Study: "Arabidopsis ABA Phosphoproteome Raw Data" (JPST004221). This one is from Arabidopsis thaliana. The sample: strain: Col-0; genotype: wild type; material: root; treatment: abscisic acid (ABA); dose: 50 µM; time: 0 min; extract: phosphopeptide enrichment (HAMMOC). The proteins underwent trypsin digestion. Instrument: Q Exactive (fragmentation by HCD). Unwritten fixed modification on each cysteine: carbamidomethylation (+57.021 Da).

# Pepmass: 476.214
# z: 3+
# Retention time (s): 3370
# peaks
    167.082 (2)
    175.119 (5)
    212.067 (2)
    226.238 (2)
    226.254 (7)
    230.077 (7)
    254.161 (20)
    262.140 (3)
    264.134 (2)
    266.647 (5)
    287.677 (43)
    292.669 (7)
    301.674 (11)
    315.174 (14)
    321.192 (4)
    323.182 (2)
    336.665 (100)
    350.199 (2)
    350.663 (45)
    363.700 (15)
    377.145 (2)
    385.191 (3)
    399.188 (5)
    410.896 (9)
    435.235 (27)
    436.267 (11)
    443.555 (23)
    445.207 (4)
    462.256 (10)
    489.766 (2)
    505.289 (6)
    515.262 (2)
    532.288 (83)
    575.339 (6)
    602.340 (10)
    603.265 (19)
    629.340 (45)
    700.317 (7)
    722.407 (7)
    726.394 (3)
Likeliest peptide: RPS[Phospho]LS[Phospho]PPPPYR
Probability correct: 99%
Formula: C58H93N17O21P2 | Explained intensity: 57% | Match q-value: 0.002 | Observed mass: 1425.620 Da | Residues the ladder does not order: R1-P2, S3-S5, P9-Y10
Peak annotations: 175.119 = y1, 435.235 = y3, 532.288 = y4, 266.647 = y4(2+), 629.340 = y5, 315.174 = y5(2+), 726.394 = y6, 363.700 = y6(2+), 254.161 = b2, 515.262 = y4-NH3, 323.182 = b3-H3PO4, 436.267 = b4-H3PO4, 603.265 = b5-H3PO4, 700.317 = b6-H3PO4, 350.663 = b6-H3PO4(2+), 399.188 = b7-H3PO4(2+), 443.555 = prec-H3PO4(3+)